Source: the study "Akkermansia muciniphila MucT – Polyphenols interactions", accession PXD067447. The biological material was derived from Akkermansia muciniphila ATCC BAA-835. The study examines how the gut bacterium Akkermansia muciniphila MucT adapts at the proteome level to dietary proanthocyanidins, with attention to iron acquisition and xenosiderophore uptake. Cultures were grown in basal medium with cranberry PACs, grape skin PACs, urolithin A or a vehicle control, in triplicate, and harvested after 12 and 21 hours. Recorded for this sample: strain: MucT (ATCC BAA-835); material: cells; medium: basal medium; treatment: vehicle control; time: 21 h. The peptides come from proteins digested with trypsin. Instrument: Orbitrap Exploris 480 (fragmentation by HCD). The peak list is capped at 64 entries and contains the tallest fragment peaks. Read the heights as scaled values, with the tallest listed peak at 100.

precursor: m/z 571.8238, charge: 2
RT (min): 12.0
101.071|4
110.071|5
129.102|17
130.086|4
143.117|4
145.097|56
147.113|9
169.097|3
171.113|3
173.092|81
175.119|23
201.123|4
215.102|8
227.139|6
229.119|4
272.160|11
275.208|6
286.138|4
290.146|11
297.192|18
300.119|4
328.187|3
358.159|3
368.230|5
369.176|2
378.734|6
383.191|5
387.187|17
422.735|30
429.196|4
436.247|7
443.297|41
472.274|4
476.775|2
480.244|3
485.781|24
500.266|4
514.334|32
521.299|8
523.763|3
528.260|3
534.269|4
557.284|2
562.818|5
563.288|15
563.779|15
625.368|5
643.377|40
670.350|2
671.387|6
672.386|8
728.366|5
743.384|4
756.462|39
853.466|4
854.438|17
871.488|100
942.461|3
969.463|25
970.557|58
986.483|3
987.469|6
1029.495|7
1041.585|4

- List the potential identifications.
  - TAVDLEAPAKK	0.99

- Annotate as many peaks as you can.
  y1+ at 147.11, y2+ at 275.21, y4+ at 443.30, y5+ at 514.33, y6+ at 643.38, y7+ at 756.46, y7++ at 378.73, y8+ at 871.49, y8++ at 436.25, y9+ at 970.56, y9++ at 485.78, y10+ at 1041.59, y10++ at 521.30, b2+ at 173.09, b3+ at 272.16, b4+ at 387.19, b5+ at 500.27, y1-H2O+ at 129.10, y1-NH3+ at 130.09, y6-H2O+ at 625.37, y9-H2O++ at 476.78, b4-H2O+ at 369.18, a2+ at 145.10, a5+ at 472.27, p-H2O++ at 562.82, internal-AV-CO at 143.12, internal-AP at 169.10, internal-AV at 171.11, internal-DL-CO at 201.12, internal-VD at 215.10, internal-DL at 229.12, internal-AVD at 286.14, internal-PAK at 297.19, internal-VDL at 328.19, internal-DLE at 358.16, internal-APAK at 368.23, internal-DLEA at 429.20

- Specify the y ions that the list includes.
  y1, y2, y4, y5, y6, y7, y8, y9 and y10.